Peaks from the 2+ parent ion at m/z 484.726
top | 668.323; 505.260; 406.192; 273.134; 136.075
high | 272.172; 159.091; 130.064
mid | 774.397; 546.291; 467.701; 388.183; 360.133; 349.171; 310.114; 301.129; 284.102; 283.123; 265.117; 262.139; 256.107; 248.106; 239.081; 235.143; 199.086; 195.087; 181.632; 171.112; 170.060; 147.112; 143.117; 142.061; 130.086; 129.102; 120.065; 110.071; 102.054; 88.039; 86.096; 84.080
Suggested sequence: NWYVGSDK, 99%
Backbone bonds with an ion: 6 of 7
Specificity: one end was not made by the enzyme
Residues whose order the peaks leave open: N1-W2
Assignments:
Imm-K-NH3	84.080
Imm-D	88.039
y1-H2O	129.102
y1-NH3	130.086
Imm-Y	136.075
y1	147.112
Imm-W	159.091
y4-NH3(2+)	195.087
y2	262.139
a2	273.134
b2-NH3	284.102
b2	301.129
y3	349.171
y4-H2O	388.183
y4	406.192
y5	505.260
y6	668.323

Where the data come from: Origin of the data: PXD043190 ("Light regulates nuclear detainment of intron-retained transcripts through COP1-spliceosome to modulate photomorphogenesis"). Sample from Arabidopsis thaliana. Sample details: genotype: DCS2 overexpression (YFP tag); treatment: immunoprecipitation bait DCS2 (YFP tag). Digestion protease: trypsin. Setup: Orbitrap Fusion, HCD.